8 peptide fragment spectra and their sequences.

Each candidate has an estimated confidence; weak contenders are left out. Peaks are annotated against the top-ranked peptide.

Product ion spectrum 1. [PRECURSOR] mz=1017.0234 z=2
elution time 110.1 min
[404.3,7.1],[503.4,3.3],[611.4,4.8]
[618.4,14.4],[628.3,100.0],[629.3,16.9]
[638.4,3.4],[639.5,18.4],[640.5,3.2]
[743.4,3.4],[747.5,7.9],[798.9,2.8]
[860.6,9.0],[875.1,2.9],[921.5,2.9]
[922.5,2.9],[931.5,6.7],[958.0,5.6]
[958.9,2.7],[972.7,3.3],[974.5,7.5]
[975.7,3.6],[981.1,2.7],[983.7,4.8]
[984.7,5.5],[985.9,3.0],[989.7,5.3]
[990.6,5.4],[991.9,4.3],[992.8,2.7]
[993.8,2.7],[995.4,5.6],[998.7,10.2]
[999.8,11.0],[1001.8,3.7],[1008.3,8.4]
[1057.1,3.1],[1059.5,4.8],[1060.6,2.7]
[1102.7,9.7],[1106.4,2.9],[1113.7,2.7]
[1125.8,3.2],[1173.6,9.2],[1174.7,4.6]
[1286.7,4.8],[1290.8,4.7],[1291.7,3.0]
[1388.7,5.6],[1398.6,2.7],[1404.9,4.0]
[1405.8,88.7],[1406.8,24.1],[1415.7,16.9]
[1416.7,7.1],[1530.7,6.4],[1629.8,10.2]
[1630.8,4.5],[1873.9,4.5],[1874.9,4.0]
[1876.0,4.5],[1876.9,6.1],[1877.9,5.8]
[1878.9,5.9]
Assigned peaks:
mz,ion
628.3,y5
743.4,y6
931.5,y8
1059.5,y9
1173.6,y10
1286.7,y11
1415.7,y12
1530.7,y13
1629.8,y14
404.3,b1
503.4,b2
618.4,b3
747.5,b4
860.6,b5
974.5,b6
1102.7,b7
1290.8,b9
1405.8,b10
611.4,y5-NH3
1398.6,y12-NH3
1388.7,b10-NH3
1008.3,p-H2O++
629.3,y5 13C
1060.6,y9 13C
1174.7,y10 13C
1291.7,b9 13C
1406.8,b10 13C
1416.7,y12 13C
1630.8,y14 13C
Likeliest peptide: [TMTpro]-VVDEINQGMDPINER
Match confidence: near certain
From protein: Structural maintenance of chromosomes protein 5 (SMC5, Q8IY18)

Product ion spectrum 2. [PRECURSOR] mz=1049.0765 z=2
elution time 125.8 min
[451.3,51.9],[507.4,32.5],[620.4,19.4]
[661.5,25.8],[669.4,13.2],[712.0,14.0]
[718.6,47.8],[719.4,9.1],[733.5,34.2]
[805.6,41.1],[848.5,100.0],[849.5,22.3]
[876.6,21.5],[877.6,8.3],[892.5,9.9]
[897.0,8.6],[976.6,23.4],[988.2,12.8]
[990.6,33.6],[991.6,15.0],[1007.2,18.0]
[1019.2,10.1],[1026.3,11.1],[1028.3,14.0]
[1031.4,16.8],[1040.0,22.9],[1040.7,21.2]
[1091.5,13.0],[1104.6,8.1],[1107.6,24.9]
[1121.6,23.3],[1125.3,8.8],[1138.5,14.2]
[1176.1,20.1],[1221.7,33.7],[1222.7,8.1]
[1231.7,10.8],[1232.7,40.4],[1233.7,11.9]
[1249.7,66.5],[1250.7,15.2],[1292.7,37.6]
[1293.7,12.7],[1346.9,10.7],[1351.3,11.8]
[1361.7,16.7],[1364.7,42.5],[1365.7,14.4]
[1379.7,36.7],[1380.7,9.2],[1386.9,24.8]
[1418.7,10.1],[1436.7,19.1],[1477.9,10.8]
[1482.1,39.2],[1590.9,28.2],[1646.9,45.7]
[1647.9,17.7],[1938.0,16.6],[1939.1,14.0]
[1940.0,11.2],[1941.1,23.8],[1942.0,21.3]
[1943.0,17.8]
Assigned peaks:
mz,ion
451.3,y1
661.5,y3
718.6,y4
805.6,y5
876.6,y6
990.6,y7
1121.6,y8
1249.7,y9
1364.7,y10
1477.9,y11
1590.9,y12
507.4,b2
620.4,b3
733.5,b4
848.5,b5
976.6,b6
1107.6,b7
1221.7,b8
1292.7,b9
1379.7,b10
1436.7,b11
1646.9,b13
1231.7,y9-H2O
1232.7,y9-NH3
1361.7,b10-H2O
1418.7,b11-H2O
1040.0,p-H2O++
719.4,y4 13C
849.5,b5 13C
877.6,y6 13C
991.6,y7 13C
1222.7,b8 13C
1233.7,y9-NH3 13C
1250.7,y9 13C
1293.7,b9 13C
1365.7,y10 13C
1380.7,b10 13C
1647.9,b13 13C
Likeliest peptide: [TMTpro]-SDLIDQMNASGPIK[TMTpro]
Match confidence: near certain
From protein: Lymphoid-specific helicase (HELLS, Q9NRZ9)

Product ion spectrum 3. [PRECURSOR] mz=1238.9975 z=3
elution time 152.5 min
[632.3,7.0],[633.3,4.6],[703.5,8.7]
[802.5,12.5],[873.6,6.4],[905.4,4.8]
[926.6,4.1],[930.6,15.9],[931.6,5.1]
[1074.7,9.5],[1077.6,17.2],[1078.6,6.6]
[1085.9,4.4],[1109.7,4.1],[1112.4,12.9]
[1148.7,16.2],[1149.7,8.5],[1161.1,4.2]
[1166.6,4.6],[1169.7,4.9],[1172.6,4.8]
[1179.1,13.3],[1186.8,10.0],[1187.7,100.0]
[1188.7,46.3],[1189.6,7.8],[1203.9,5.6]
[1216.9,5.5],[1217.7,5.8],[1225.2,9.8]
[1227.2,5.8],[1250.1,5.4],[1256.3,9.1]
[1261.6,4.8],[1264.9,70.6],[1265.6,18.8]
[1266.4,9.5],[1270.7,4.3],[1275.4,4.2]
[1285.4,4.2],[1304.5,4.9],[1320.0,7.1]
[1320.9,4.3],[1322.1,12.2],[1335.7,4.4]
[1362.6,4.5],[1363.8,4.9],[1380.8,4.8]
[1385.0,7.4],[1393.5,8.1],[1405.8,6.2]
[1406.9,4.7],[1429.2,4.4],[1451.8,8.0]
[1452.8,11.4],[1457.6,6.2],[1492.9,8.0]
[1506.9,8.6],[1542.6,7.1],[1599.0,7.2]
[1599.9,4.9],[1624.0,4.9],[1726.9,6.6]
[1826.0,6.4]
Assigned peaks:
mz,ion
632.3,y5
703.5,y6
802.5,y7
873.6,y8
930.6,y9
1077.6,y10
1148.7,y11
1261.6,y12
1405.8,y14
1492.9,y15
1264.9,y25++
1074.7,b8
1187.7,b9
1452.8,b12
1112.4,b19++
1320.0,b24++
1393.5,b25++
1542.6,b29++
1169.7,b9-H2O
1363.8,b11-H2O
1275.4,b23-H2O++
1506.9,b28++ or b13-NH3
931.6,y9 13C
1078.6,y10 13C
1149.7,y11 13C
1188.7,b9 13C
1406.9,y14 13C
Likeliest peptide: [TMTpro]-LAEGTGLQIPPAAQQALQMSGSLAFGAVADLQTR
Match confidence: very likely
From protein: Isoform 2 of RNA-binding protein 39 (RBM39, Q14498-2)

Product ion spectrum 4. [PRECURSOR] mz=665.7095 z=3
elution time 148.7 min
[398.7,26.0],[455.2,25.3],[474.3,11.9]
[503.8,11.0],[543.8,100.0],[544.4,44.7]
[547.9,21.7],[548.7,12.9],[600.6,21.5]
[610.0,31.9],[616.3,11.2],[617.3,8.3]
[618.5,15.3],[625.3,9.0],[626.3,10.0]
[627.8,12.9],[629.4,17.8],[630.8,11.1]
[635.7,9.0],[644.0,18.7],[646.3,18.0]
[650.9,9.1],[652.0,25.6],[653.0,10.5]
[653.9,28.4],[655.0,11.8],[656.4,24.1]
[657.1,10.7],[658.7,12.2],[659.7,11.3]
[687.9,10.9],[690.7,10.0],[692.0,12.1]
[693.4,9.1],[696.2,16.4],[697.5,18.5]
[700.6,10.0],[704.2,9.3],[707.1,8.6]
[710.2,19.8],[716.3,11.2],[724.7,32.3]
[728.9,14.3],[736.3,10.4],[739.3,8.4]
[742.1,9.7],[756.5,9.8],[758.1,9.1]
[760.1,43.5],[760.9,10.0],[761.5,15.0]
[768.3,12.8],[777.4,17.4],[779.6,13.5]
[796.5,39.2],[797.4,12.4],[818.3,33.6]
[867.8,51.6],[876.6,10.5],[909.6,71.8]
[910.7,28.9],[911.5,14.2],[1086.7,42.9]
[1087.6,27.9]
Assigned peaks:
mz,ion
474.3,y4
777.4,y7
876.6,y8
1086.7,y10
543.8,y10++
600.6,y11++
697.5,b3
796.5,b4
909.6,b5
610.0,b8++
696.2,b10++
761.5,b11++
818.3,b12++
867.8,b13++
797.4,b4 13C
910.7,b5 13C
1087.6,y10 13C
Likeliest peptide: [TMTpro]-FNMVIPLVDGMIVSR
Match confidence: very likely
From protein: Ral GTPase-activating protein subunit beta (RALGAPB, Q86X10)

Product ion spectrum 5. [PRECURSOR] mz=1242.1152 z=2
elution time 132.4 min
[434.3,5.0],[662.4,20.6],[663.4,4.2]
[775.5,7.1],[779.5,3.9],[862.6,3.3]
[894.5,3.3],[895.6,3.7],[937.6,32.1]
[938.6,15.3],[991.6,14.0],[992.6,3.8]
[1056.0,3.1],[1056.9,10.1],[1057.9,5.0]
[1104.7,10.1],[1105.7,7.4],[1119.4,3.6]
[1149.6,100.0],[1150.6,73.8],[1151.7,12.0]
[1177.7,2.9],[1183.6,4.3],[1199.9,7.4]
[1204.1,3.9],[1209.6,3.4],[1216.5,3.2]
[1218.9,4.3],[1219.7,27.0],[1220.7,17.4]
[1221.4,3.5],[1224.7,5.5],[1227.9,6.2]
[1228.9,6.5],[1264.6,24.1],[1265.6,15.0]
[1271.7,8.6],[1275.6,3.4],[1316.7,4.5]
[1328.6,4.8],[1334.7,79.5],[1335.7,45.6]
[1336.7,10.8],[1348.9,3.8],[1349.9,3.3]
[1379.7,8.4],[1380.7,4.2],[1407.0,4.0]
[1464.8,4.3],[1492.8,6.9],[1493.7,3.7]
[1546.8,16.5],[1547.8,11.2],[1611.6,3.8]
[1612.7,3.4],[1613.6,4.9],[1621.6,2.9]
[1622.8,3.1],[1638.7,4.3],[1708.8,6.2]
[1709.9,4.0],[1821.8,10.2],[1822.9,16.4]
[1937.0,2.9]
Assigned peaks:
mz,ion
779.5,y6
937.6,y8
1149.6,y10
1264.6,y11
1379.7,y12
1492.8,y13
1621.6,y14
1708.8,y15
1821.8,y16
1937.0,y17
434.3,b1
662.4,b3
775.5,b4
862.6,b5
991.6,b6
1104.7,b7
1219.7,b8
1334.7,b9
1546.8,b11
1316.7,b9-H2O
663.4,b3 13C
938.6,y8 13C
992.6,b6 13C
1105.7,b7 13C
1150.6,y10 13C
1220.7,b8 13C
1265.6,y11 13C
1335.7,b9 13C
1380.7,y12 13C
1493.7,y13 13C
1547.8,b11 13C
1622.8,y14 13C
1709.9,y15 13C
Likeliest peptide: [TMTpro]-ELDLSELDDPDSAYLQEAR
Match confidence: near certain
From protein: Death domain-associated protein 6 (DAXX, Q9UER7)

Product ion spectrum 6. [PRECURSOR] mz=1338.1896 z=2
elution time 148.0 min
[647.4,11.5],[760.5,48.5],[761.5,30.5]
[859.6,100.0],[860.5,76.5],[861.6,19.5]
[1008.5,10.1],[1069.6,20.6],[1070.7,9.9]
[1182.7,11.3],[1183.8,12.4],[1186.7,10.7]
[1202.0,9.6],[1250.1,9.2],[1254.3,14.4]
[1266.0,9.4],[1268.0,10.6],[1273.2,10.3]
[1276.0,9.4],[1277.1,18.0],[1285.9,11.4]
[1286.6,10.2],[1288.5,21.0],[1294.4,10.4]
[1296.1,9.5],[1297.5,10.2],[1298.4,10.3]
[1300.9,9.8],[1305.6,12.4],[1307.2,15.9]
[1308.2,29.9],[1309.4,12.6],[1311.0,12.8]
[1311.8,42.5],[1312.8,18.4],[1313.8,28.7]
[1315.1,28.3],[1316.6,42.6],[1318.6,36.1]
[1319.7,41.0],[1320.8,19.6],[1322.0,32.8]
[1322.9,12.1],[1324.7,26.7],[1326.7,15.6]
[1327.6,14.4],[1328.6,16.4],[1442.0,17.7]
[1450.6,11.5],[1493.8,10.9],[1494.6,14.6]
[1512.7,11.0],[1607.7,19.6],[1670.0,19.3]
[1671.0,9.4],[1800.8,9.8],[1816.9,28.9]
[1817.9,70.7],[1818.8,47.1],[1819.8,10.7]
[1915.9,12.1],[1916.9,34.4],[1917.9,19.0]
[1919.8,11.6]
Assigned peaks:
mz,ion
1493.8,y14
1816.9,y17
1915.9,y18
647.4,b3
760.5,b4
859.6,b5
1069.6,b7
1182.7,b8
1311.8,b9
761.5,b4 13C
1070.7,b7 13C
1312.8,b9 13C
Likeliest peptide: [TMTpro]-DNLIVPILEEEVQNSVSGESEA
Match confidence: very likely
From protein: MOB-like protein phocein (MOB4, Q9Y3A3)

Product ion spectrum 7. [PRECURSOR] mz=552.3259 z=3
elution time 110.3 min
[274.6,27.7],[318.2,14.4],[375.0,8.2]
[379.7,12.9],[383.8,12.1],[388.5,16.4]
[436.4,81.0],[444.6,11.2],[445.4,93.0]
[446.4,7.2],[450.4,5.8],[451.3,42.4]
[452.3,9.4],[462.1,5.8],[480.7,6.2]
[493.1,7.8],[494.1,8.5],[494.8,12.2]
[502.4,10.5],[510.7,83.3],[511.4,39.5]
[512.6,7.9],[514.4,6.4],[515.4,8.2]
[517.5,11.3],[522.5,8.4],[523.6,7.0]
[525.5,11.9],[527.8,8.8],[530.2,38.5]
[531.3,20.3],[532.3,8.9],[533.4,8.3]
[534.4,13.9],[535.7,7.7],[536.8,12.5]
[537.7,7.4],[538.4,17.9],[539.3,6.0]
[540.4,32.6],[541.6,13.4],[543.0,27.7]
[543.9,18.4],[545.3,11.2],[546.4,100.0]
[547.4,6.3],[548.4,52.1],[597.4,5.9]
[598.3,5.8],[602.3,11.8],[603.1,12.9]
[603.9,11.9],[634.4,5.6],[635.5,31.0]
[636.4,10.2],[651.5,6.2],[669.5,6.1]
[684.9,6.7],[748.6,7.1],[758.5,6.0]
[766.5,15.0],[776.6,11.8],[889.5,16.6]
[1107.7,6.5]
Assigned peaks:
mz,ion
451.3,y1
548.4,y2
635.5,y3
318.2,y3++
766.5,y4
383.8,y4++
776.6,b5
889.5,b6
445.4,b6++
510.7,b7++
1107.7,b8
603.1,b9++
517.5,y7-H2O++
758.5,b5-H2O
436.4,b6-H2O++
546.4,p-H2O+++
452.3,y1 13C
636.4,y3 13C
Likeliest peptide: [TMTpro]-AVEATLMSPK[TMTpro]
Match confidence: near certain
From protein: Teneurin-3 (TENM3, Q9P273)

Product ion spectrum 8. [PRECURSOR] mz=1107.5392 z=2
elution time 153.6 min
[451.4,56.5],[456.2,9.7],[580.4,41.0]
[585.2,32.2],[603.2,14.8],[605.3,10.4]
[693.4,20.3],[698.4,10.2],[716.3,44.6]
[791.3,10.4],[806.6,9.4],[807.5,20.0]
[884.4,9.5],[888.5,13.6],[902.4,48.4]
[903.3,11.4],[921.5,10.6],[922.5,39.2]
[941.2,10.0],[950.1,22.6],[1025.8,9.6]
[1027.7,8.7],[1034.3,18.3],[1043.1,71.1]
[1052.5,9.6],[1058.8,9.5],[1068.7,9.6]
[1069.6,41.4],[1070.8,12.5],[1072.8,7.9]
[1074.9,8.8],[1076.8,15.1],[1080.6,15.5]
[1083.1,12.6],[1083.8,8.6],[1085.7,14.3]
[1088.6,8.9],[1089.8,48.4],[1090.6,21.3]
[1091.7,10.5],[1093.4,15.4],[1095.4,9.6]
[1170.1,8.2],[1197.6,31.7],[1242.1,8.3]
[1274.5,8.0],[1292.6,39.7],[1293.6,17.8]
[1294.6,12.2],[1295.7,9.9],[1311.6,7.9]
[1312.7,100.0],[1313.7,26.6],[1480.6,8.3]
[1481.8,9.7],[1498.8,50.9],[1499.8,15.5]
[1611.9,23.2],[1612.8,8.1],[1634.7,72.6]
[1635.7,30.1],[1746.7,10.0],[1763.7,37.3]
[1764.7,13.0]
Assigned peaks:
mz,ion
451.4,y1
580.4,y2
693.4,y3
807.5,y4
922.5,y5
1069.6,y6
1197.6,y7
1312.7,y8
1498.8,y9
1611.9,y10
806.6,y10++
921.5,y12++
950.1,y13++
1043.1,y14++
603.2,b5
716.3,b6
902.4,b7
1292.6,b10
1634.7,b13
1763.7,b14
1052.5,y6-NH3
941.2,y13-H2O++
456.2,b4-H2O
585.2,b5-H2O
698.4,b6-H2O
884.4,b7-H2O
1274.5,b10-H2O
1746.7,b14-NH3
903.3,b7 13C
1070.8,y6 13C
1293.6,b10 13C
1313.7,y8 13C
1499.8,y9 13C
1612.8,y10 13C
1635.7,b13 13C
1764.7,b14 13C
Likeliest peptide: [Acetyl]-SWGTELWDQFDNLEK[TMTpro]
Match confidence: near certain
From protein: Formin-binding protein 1 (FNBP1, Q96RU3)

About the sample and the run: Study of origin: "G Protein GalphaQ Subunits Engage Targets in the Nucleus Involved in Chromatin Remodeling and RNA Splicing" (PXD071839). Sampled organism(s): Homo sapiens. Conditions of this sample: strain: HEK293A; material: cells; extract: streptavidin pulldown of biotinylated proteins; multiplexed conditions: Galphaq(Q209L)-TurboID, Galphaq(wild type)-TurboID, TurboID-CaaX control. Proteolysis was carried out with trypsin. Acquired on Orbitrap Fusion with CID. Low-resolution MS/MS; allow 0.5 m/z on fragment masses.